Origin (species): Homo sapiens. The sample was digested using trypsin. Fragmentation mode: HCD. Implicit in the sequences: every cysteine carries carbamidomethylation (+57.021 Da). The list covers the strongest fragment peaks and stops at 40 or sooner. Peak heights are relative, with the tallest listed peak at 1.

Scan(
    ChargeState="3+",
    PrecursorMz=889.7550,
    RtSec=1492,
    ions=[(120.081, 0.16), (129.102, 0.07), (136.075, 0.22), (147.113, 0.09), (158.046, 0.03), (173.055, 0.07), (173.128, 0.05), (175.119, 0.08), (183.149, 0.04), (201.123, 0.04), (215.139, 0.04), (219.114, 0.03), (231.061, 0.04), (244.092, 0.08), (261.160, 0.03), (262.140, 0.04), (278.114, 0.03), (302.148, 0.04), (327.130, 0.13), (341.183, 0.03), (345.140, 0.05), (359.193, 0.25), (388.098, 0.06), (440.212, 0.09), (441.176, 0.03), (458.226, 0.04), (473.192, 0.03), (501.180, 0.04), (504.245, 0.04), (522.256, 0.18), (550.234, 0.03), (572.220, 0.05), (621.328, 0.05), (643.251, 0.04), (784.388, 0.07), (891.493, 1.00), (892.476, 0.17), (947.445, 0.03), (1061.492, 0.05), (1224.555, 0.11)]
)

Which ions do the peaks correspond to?
147.113 y1
262.140 y2
359.193 y3
522.256 y4
621.328 y5
784.388 y6
947.445 y7
1061.492 y8
1224.555 y9
173.055 b2
244.092 b3
345.140 b4
458.226 b5
129.102 y1-H2O
341.183 y3-H2O
504.245 y4-H2O
327.130 b4-H2O
440.212 b5-H2O
173.128 internal-TV-CO
201.123 internal-TV
215.139 internal-TL
219.114 internal-FA
261.160 internal-LF
278.114 internal-YN
441.176 internal-YNY
120.081 imm F
136.075 imm Y

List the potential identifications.
1. DGATLFATVGYM[Oxidation]TVYNYYVYPDK: 90%

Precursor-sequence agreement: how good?
The calculated m/z is 889.7490, so the error is +6.8 ppm.